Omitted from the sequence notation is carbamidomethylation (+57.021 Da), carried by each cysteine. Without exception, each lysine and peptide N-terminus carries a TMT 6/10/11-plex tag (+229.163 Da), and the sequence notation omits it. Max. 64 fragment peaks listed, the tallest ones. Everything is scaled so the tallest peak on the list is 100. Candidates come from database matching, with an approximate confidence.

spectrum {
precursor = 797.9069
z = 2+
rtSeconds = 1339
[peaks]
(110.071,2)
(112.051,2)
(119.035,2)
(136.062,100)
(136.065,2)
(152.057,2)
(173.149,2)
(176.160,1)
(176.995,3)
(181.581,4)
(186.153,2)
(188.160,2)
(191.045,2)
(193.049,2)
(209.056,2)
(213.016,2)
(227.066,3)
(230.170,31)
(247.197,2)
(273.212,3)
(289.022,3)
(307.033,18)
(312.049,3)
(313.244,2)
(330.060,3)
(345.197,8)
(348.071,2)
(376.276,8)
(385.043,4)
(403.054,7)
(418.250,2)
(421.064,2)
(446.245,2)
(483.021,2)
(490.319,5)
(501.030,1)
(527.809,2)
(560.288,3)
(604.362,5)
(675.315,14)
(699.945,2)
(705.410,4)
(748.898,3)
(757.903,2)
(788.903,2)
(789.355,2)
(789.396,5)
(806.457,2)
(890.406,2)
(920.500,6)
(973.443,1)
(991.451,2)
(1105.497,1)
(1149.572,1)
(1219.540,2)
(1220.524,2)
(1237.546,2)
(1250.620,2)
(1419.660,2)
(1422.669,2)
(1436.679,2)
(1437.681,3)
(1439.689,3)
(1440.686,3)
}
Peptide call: DTNDNTTNNK - 99%
Modifications: only the fixed ones
Formula: C58[13C]8H109N17[15N]2O26
Theoretical neutral mass: 1593.8000 Da
Precursor mass error: -0.5 ppm
Matched intensity: 34%
Backbone bonds with an ion: 9 of 9
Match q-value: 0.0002
Protein match: EMP1-trafficking protein (PF3D7_1302000, Q8IEI6)
Position in protein: 292-301
Measured neutral mass: 1593.799 Da
Stretches of unproven order: none
Ions assigned: 376.28 y1 | 490.32 y2 | 604.36 y3 | 705.41 y4 | 806.46 y5 | 920.50 y6 | 1149.57 y8 | 1250.62 y9 | 345.20 b1 | 446.25 b2 | 560.29 b3 | 675.32 b4 | 789.36 b5 | 890.41 b6 | 991.45 b7 | 1105.50 b8 | 1219.54 b9 | 973.44 b7-18 | 418.25 a2 | 788.90 p-18^2+ | 789.40 p-17^2+ | 230.17 whole tag

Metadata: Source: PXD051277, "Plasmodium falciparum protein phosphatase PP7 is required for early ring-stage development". The sample under study is from Plasmodium falciparum 3D7. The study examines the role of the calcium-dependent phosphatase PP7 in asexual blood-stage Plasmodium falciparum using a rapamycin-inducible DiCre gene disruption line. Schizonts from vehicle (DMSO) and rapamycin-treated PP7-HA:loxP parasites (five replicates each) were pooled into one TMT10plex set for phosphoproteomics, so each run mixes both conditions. Sample conditions: strain: 3D7 DiCre PP7-HA:loxP; material: schizonts (saponin-lysed parasite pellet); medium: RPMI 1640 with Albumax II in human erythrocytes; extract: SMOAC phosphopeptide enrichment, basic reversed-phase fractionation; tmt channels: vehicle (DMSO) vs rapamycin-induced PP7 disruption, 5 each; fraction: fraction 4. enzyme=trypsin. Note that the data were acquired on Orbitrap Eclipse with HCD fragmentation.